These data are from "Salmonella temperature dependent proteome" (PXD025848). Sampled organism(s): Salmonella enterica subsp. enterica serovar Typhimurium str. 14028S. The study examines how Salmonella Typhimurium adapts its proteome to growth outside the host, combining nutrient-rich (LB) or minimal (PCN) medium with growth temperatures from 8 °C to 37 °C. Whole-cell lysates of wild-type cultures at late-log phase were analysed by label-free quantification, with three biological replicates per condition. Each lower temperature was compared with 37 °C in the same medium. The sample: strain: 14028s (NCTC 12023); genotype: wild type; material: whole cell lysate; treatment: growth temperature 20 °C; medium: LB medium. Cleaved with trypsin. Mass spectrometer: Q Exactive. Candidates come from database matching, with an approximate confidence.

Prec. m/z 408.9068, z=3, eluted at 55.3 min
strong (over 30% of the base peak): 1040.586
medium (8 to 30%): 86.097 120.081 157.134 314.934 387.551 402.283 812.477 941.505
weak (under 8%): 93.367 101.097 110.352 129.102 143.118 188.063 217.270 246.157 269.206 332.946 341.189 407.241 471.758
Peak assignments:
imm L/I	86.097
a2	157.134
y2	246.157
y7	812.477
y8	941.505
y9	1040.586
Proposed sequence: ALVEPLRAEAR (90%)
Molecular formula: C53H93N17O16
Explained intensity: 63%
Bonds covered: 4 of 10
Neutral mass: 1223.699 Da